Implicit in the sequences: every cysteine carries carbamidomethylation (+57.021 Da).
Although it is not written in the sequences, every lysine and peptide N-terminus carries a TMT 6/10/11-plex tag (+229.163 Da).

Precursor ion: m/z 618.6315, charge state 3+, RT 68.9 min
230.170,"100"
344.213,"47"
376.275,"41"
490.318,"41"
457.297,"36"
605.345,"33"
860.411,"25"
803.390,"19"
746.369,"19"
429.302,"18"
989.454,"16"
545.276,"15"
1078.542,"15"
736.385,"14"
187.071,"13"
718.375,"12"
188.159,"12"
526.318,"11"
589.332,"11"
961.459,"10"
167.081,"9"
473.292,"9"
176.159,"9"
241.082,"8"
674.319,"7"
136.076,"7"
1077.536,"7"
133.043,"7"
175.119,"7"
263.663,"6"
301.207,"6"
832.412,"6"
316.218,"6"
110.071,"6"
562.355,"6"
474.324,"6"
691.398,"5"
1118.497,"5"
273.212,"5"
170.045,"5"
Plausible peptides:
1. NICEGGEEMDNK: 99%
Formula: C69[13C]8H126N18[15N]2O28S2 | Calculated mass: 1852.8701 Da | Backbone bonds with an ion: 10 of 11 | Taxon: Homo sapiens | Measured neutral mass: 1852.873 Da | Residues whose order the peaks leave open: C3-E4
Fragment ions: 133.04 C(cam) immonium | 187.07 internal EG | 230.17 whole tag | 316.22 a1 | 344.21 b1 | 376.28 y1 | 429.30 a2 | 457.30 b2 | 473.29 y2-NH3 | 490.32 y2 | 589.33 a3 | 605.35 y3 | 718.38 y4-H2O | 736.39 y4 | 746.37 b4 | 803.39 b5 | 832.41 a6 | 860.41 b6 | 961.46 a7 | 989.45 b7 | 1118.50 b8

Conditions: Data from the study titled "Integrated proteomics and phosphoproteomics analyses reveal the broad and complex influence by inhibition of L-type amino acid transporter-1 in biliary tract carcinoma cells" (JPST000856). The sample was prepared from Homo sapiens. Sample conditions: strain: KKU-213; material: biliary tract cancer cells; extract: whole proteome. Cleaved with trypsin. Source instrument: Q Exactive.